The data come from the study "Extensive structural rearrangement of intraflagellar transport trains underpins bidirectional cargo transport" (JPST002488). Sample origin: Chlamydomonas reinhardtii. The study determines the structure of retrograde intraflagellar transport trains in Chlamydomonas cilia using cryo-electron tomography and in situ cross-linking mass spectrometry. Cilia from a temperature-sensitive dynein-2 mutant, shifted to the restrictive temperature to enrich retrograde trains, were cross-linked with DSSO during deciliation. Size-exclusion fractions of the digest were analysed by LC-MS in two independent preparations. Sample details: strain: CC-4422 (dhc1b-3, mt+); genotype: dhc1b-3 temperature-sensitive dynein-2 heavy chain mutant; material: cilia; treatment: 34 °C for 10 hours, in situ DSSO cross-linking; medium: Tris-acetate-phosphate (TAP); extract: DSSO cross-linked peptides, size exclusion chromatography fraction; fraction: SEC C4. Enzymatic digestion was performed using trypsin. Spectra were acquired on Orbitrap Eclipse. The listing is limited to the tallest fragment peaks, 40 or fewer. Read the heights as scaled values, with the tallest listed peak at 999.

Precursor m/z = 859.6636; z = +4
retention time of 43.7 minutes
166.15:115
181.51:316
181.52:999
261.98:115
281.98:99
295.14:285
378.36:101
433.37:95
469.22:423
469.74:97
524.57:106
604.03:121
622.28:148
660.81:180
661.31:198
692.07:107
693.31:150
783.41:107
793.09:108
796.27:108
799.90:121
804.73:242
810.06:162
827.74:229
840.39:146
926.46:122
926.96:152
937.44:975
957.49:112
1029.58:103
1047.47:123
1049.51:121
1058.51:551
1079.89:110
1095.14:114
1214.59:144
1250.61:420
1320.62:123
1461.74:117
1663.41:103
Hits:
* SDFPAHPIEPRPPAPGGQYTPNTAPFAGSSESR, probability 60%
Measured neutral mass: 3434.625 Da
Peaks accounted for: y9^2+ at 469.22; y6 at 622.28; y13^2+ at 660.81; y13^2+ iso1 at 661.31; y7 at 693.31; b23^3+ at 810.06; y8 at 840.39; b18^2+ at 926.46; b18^2+ iso1 at 926.96; y9 at 937.44; b20-H2O^2+ at 1049.51; b20^2+ at 1058.51; b23^2+ at 1214.59; y13 at 1320.62